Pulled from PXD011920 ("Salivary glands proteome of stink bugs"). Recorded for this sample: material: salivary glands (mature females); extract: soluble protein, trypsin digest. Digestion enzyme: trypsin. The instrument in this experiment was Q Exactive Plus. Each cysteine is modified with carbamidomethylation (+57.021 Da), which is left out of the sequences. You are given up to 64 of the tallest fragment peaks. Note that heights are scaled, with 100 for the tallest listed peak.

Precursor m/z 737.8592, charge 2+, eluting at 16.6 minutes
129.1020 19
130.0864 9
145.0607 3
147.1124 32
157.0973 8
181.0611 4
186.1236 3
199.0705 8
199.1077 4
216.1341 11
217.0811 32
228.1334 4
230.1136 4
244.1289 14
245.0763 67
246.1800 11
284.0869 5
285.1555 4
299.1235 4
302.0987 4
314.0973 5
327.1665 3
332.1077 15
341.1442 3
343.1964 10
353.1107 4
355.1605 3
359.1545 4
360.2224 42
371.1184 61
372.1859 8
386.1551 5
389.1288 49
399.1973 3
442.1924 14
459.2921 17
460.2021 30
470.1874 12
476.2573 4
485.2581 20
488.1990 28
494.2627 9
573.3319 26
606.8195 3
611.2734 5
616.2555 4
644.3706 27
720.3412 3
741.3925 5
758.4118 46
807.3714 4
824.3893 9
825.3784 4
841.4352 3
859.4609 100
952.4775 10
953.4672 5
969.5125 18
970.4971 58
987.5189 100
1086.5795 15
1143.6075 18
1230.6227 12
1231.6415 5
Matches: {"DESGVQTNANVNVK": "confident"}
PTMs: none; Formula: C59H99N19O25; Bonds covered: 12 of 13; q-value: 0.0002; Measured neutral mass: 1473.704 Da; Order not fixed by the main ion series: D1-E2
Annotation: y1-H2O (129.1020), y1-NH3 (130.0864), internal-SG (145.0607), y1 (147.1124), internal-GV (157.0973), a2 (217.0811), internal-VQ (228.1334), internal-QT (230.1136), internal-SGV (244.1289), b2 (245.0763), y2 (246.1800), internal-GVQ (285.1555), b3-H2O (314.0973), b3 (332.1077), y3-NH3 (343.1964), y3 (360.2224), b4-H2O (371.1184), internal-SGVQ (372.1859), b4 (389.1288), internal-NANV (399.1973), y4 (459.2921), a5 (460.2021), b5-H2O (470.1874), y9-H2O++ (485.2581), b5 (488.1990), y9++ (494.2627), y5 (573.3319), y12-H2O++ (606.8195), b6 (616.2555), y6 (644.3706), y7-NH3 (741.3925), y7 (758.4118), y8 (859.4609), y9-H2O (969.5125), y9-NH3 (970.4971), y9 (987.5189), y10 (1086.5795), y11 (1143.6075)